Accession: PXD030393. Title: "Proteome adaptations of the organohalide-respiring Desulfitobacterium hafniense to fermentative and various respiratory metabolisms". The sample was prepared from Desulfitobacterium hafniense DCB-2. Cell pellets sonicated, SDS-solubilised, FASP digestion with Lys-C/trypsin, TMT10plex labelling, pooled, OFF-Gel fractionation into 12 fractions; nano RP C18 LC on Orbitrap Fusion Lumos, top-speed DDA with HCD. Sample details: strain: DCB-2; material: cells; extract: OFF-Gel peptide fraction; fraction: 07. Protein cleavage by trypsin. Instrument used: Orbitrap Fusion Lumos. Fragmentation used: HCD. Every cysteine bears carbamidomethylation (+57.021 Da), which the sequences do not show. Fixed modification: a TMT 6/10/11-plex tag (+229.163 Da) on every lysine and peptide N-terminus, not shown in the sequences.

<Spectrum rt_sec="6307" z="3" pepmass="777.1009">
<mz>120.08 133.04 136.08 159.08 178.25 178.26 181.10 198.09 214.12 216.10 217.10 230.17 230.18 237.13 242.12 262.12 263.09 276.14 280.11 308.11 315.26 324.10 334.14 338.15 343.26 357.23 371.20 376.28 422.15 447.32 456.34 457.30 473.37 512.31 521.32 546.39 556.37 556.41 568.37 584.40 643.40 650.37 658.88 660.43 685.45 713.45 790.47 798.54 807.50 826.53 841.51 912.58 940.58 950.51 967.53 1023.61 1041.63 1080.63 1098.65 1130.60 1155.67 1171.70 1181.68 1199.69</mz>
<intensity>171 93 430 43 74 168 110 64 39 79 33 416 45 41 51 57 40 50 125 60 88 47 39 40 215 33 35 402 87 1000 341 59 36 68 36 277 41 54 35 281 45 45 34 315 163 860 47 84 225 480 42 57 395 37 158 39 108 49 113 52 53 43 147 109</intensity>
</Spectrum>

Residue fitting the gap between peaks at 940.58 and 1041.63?
The step is 101.05; threonine (T) has residue mass 101.05 and matches it.

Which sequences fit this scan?
* LIQEINTGTYCFNVAK (confidence 99%)

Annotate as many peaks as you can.
447.32 = y(2), 713.45 = b(4), 826.53 = b(5), 136.08 = immonium Y, 230.17 = intact tag, 376.28 = y(1), 940.58 = b(6), 456.34 = b(2), 660.43 = y(4), 584.40 = b(3), 546.39 = y(3), 807.50 = y(5), 343.26 = b(1), 120.08 = immonium F, 685.45 = a(4), 967.53 = y(6), 1181.68 = b(9)-H2O, 280.11 = CF-CO internal, 1098.65 = b(8), 1199.69 = b(9), 1041.63 = b(7), 133.04 = immonium C(cam), 315.26 = a(1), 422.15 = CFN internal, 798.54 = a(5), 216.10 = NT internal, 198.09 = NT-H2O internal, 308.11 = CF internal, 912.58 = a(6), 262.12 = FN internal, 556.41 = a(3), 1130.60 = y(7), 1080.63 = b(8)-H2O, 790.47 = y(5)-NH3, 324.10 = YC internal, 643.40 = y(4)-NH3, 1171.70 = a(9), 159.08 = TG internal, 1023.61 = b(7)-H2O, 214.12 = NV internal, 950.51 = y(6)-NH3, 371.20 = IQE internal

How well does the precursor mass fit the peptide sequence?
That is an error of +10.9 ppm, since the calculated m/z is 777.0924.

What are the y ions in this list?
y1, y2, y3, y4, y5, y6 and y7.